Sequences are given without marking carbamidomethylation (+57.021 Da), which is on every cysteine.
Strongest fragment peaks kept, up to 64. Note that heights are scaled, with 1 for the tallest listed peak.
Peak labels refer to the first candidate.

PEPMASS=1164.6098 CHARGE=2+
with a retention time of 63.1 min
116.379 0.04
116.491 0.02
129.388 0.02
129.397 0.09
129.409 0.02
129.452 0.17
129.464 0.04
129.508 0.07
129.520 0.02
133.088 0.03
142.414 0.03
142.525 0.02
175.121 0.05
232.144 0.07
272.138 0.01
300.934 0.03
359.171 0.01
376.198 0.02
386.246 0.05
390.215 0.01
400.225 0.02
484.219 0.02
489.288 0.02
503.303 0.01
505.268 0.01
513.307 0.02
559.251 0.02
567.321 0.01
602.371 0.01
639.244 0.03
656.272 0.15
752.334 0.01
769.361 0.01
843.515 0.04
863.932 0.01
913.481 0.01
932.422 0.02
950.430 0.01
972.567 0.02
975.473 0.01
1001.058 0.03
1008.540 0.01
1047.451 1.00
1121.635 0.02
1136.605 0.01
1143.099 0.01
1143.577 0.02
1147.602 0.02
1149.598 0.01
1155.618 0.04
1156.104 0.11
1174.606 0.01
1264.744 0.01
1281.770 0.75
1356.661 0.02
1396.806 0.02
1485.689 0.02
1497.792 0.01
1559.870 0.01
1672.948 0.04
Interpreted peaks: 175.12 is y1+, 376.20 is y3+, 489.29 is y4+, 602.37 is y5+, 843.52 is y7+, 972.57 is y8+, 1281.77 is y11+, 1396.81 is y12+, 1559.87 is y13+, 1672.95 is y14+, 1001.06 is y17++, 484.22 is b4+, 656.27 is b6+, 769.36 is b7+, 932.42 is b8+, 1047.45 is b9+, 1356.66 is b12+, 863.93 is b15++, 272.14 is y2-NH3+, 359.17 is y3-NH3+, 1264.74 is y11-NH3+, 639.24 is b6-NH3+, 752.33 is b7-NH3+, 1156.10 is precursor-NH3++, 567.32 is int PLVEQ
Candidate peptides:
#1 [Gln->pyro-Glu]-QSERGDIYDPLVEQLLLSNR - firm, 99%
Modifications: cyclisation to pyroglutamate on the N-terminus
Formula: C101H162N28O35
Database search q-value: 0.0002
Protein match: Glutamate--tRNA ligase (gltX, A0AAW8RAL4)
Residues: 85-104
Organism: Carnobacterium divergens
Measured neutral mass: 2327.205 Da
Stretches of unproven order: Q1-E3, G5-D6, P10-V12, Q14-L15, S18-N19

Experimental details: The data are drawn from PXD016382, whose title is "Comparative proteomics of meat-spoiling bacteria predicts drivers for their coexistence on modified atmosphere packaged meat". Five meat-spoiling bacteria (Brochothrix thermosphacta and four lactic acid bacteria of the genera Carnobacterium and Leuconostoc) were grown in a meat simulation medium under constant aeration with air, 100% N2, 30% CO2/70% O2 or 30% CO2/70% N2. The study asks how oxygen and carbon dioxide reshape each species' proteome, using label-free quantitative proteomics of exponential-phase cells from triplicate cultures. Recorded for this sample: material: bacterial cells; medium: meat simulation medium; time: exponential growth phase. The protease here was trypsin. The spectra come from Q Exactive HF-X, and fragmentation was by HCD.